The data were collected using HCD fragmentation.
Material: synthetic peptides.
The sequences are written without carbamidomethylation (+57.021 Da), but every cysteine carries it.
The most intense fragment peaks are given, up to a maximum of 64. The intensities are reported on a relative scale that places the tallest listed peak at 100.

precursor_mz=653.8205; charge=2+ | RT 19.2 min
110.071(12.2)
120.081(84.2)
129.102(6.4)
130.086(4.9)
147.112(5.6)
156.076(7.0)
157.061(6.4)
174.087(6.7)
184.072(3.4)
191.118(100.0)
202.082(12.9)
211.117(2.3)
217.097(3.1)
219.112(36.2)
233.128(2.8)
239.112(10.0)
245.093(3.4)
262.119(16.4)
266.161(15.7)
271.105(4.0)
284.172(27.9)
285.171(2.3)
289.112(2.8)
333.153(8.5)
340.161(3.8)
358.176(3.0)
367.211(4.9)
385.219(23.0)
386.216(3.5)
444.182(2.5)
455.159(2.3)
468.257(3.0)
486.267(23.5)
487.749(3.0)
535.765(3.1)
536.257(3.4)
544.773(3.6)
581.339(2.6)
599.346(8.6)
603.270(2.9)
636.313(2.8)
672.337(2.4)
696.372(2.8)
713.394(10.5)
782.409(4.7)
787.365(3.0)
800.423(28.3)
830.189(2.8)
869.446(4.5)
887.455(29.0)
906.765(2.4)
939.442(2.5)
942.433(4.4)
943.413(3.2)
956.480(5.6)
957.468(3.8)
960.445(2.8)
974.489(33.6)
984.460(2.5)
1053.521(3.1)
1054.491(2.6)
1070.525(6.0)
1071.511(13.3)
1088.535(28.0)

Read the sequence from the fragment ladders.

The precursor sits at m/z 653.8205 with charge 2+, so the neutral mass is 1305.626 Da.

y series, read from the C-terminus, beginning at water plus a proton (19.018):
y1 147.112: +128.094 = K
y2 284.172: +137.060 = H
y3 385.219: +101.047 = T
y4 486.267: +101.048 = T
y5 599.346: +113.079 = L/I
y6 713.394: +114.048 = N
y7 800.423: +87.029 = S
y8 887.455: +87.032 = S
y9 974.489: +87.034 = S
y10 1088.535: +114.046 = N
Subtract the last y ion from the whole peptide (MH+): 218.10 = possibly A + F

Here is the b series, read from the N-terminus and starting from a proton (1.007):
b2 219.112: +218.105 = possibly A + F
b3 333.153: +114.041 = N

Together the steps give [218.105 Da]NSSSNLTTHK, with each open stretch written as its mass. L is written for L/I.

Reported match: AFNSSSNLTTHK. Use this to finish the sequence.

Gap 218.105 -> AF (218.106)
The peptide's calculated mass is 1305.631 Da.

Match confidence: 99%
Fragment matches: 147.11 y1, 284.17 y2, 385.22 y3, 486.27 y4, 599.35 y5, 713.39 y6, 800.42 y7, 887.46 y8, 974.49 y9, 487.75 y9^2+, 1088.54 y10, 544.77 y10^2+, 219.11 b2, 333.15 b3, 129.10 y1-18, 130.09 y1-17, 266.16 y2-18, 367.21 y3-18, 468.26 y4-18, 581.34 y5-18, 696.37 y6-17, 782.41 y7-18, 869.45 y8-18, 956.48 y9-18, 957.47 y9-17, 1070.53 y10-18, 1071.51 y10-17, 535.77 y10-18^2+, 536.26 y10-17^2+, 191.12 a2, 174.09 int NS-28, 184.07 int NS-18, 202.08 int NS, 211.12 int TH-28, 239.11 int TH, 262.12 int FN, 271.11 int NSS-18, 289.11 int NSS, 340.16 int TTH, 110.07 imm H, 120.08 imm F